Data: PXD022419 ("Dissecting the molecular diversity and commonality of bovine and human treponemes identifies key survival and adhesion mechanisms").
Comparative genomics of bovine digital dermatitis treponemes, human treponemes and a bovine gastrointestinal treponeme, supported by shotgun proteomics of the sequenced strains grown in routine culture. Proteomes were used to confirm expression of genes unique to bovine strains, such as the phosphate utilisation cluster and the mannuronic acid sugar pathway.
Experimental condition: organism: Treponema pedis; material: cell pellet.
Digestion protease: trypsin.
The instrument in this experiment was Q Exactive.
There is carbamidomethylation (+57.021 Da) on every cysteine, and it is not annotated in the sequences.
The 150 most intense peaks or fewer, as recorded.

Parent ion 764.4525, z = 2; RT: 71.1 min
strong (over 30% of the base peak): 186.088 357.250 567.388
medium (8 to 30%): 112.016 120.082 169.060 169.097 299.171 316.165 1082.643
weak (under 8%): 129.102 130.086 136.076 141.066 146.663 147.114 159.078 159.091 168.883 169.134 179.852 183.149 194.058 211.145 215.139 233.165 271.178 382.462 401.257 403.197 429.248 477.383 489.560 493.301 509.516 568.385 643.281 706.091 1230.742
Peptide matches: {"ANIFSPAFIPLPLK": 0.90}
Modifications: none; Molecular formula: C76H118N16O17; Error: +2.9 ppm; Bond coverage: 5 of 13; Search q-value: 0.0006; Precursor neutral mass: 1526.890 Da
Annotated peaks: y1 147.114, y3 357.250, y5 567.388, b2 186.088, b3 299.171, y1-H2O 129.102, y1-NH3 130.086, b2-NH3 169.060, a3 271.178, internal PA 169.097, internal IP-CO 183.149, internal IP 211.145, internal PAF 316.165, internal FSPA 403.197, internal PAFI 429.248, F immonium 120.082